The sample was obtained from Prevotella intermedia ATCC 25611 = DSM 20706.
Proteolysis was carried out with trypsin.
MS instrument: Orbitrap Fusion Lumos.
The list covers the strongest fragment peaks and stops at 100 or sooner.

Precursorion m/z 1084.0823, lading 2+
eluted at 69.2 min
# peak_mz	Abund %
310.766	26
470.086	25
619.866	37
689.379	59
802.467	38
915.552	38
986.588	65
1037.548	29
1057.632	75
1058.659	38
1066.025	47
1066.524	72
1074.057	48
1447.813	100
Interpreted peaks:
y7+: 689.379
y8+: 802.467
y9+: 915.552
y10+: 986.588
y11+: 1057.632
y14+: 1447.813
Best match: YNIDTIYNLAALLSVVAEGK
Confidence in the match: 0.90
Next best: none
Mods: none
Molecular formula: C99H159N23O31
Precursor error: -3.3 ppm
Explained intensity: 54%
Cleavages seen: 6 of 19
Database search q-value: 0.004